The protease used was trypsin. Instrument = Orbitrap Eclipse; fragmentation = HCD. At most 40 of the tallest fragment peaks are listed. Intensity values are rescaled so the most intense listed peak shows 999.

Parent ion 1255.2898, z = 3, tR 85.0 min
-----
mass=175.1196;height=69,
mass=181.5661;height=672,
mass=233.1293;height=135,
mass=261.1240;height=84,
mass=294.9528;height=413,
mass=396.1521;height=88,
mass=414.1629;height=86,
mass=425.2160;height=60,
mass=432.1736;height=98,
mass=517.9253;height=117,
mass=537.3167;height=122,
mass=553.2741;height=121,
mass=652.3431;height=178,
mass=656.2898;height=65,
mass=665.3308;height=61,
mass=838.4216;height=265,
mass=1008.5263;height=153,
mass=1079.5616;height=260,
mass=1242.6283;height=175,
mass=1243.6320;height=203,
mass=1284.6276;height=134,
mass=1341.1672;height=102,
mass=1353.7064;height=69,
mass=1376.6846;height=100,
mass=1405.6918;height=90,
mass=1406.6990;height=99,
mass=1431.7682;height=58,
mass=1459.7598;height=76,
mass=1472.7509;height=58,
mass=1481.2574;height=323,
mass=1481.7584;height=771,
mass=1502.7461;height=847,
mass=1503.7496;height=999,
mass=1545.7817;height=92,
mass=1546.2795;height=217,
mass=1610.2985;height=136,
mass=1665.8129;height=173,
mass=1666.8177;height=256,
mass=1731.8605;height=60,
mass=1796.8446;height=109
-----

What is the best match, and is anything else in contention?
AGSSELEEPIAIRPTSETVMYPYYAK[+42.0106]WVQSYR
Assignment confidence: confident

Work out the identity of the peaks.
y1 (175.1196), internal-YP-28 (233.1293), internal-YP (261.1240), b5-18 (414.1629), y3 (425.2160), b5 (432.1736), y4 (553.2741), y5 (652.3431), b7-18 (656.2898), internal-PYYAK[+42.0106] (665.3308), y6 (838.4216), y7 (1008.5263), y8 (1079.5616), y9 (1242.6283), y9 iso1 (1243.6320), b13 (1353.7064), y10 (1405.6918), y10 iso1 (1406.6990), y24-17^2 (1472.7509), y24^2 (1481.2574), y24^2 iso1 (1481.7584), y11 (1502.7461), y11 iso1 (1503.7496), y25^2 (1545.7817), y25^2 iso1 (1546.2795), y26^2 (1610.2985), y12 (1665.8129), y12 iso1 (1666.8177), y13 (1796.8446)

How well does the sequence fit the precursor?
Calculated m/z 1255.2819 implies an error of +6.3 ppm.

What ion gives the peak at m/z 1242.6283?
m/z 1242.6283, ion y9, the last 9 residues (YAKWVQSYR), charge 1+.